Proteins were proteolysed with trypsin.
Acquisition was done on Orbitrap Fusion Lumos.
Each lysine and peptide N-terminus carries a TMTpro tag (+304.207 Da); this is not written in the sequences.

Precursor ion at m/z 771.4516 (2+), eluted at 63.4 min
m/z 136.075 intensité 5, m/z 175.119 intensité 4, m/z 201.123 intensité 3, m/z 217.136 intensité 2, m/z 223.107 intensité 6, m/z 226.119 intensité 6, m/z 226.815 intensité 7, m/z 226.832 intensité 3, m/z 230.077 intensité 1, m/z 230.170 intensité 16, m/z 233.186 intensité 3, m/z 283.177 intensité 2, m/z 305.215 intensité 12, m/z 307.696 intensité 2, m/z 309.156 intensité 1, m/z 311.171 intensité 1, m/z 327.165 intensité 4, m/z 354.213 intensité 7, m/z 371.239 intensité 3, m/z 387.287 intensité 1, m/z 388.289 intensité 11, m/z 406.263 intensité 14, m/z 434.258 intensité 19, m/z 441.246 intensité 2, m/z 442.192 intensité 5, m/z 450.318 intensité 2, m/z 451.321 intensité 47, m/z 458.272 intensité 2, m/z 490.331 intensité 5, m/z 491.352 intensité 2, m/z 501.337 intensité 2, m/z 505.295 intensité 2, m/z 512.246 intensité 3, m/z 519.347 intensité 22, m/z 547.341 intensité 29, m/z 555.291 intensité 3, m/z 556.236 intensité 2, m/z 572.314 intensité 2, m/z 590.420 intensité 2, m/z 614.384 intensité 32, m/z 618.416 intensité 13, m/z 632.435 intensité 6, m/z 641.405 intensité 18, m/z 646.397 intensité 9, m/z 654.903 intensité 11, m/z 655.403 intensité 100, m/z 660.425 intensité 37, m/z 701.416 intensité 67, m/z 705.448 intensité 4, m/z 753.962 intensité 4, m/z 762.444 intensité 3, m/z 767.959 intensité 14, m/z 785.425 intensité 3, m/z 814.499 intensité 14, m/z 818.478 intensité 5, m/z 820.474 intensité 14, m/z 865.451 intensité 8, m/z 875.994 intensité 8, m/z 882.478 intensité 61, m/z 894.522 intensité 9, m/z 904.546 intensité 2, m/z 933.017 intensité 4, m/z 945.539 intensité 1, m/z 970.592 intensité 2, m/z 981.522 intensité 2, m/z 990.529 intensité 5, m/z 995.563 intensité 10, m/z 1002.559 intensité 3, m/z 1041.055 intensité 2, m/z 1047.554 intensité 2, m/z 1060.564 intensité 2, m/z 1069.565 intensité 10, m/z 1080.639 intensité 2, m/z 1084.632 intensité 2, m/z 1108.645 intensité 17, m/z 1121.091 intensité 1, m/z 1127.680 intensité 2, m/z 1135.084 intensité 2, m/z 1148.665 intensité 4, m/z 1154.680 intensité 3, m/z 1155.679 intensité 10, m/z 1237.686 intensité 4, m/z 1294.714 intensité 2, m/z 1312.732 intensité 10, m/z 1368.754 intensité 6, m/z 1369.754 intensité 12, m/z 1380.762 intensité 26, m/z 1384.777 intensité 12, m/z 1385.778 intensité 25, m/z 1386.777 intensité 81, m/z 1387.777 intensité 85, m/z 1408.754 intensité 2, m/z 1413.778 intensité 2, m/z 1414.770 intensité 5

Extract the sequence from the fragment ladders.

For the precursor at m/z 771.4516 in charge state 2+, the neutral mass is 1540.889 Da.

y fragments, read from the C-terminus, starting with one water and one proton (19.018):
y1 175.119: +156.101 = R
y3 371.239: +196.120 = a mass that would fit P + V
y4 458.272: +87.033 = S
y5 572.314: +114.042 = N
y(n) 785.425: +213.111 = a mass that would fit G + R, or N + V
y(n) 882.478: +97.053 = P
y(n) 995.563: +113.085 = L/I
y(n) 1108.645: +113.082 = L/I
MH+ minus the last y ion: 433.25 = E with the terminal +304.21

Start at 1.007 (a proton) and follow the b series from the N-terminus:
b1 434.258: +433.251 = E with the terminal +304.21
b2 547.341: +113.083 = L/I
b3 660.425: +113.084 = L/I
b5 814.499: +154.074 = a mass that would fit G + P
b(n) 970.592: +156.093 = a mass that would fit R, or G + V
b(n) 1084.632: +114.040 = N

Given the precursor mass, the b ion at 814.499 and the y ion at 785.425 break bonds that are 57.02 apart: G

These singly charged ions give only part of the sequence: ELLPG<gap 156.093>NS<gap 196.120>R. Read L as L or I.

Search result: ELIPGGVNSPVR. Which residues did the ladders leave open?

The gap of 156.093 is GV, calculated 156.090.
The gap of 196.120 is PV, calculated 196.121.
The peptide's calculated mass is 1540.890 Da.

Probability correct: 0.99
Fragment matches: 882.478 is y9; 660.425 is b3; 547.341 is b2; 519.347 is a2; 434.258 is b1; 1108.645 is y11; 406.263 is a1; 814.499 is b5; 305.215 is whole tag; 995.563 is y10; 865.451 is y9-NH3; 354.213 is y3-NH3; 632.435 is a3; 175.119 is y1; 785.425 is y8; 762.444 is precursor-H2O++; 371.239 is y3; 555.291 is y5-NH3; 512.246 is internal PGGVNS; 458.272 is y4; 970.592 is b7; 441.246 is y4-NH3; 1084.632 is b8; 572.314 is y5; 311.171 is internal PGGV
Likely also present: TIVSDGKPQTDNDTGMISYK (4+), giving 451.321 is y1; 614.384 is y2; 618.416 is b3; 701.416 is y3; 705.448 is b4; 820.474 is b5; 945.539 is y5; 1002.559 is y6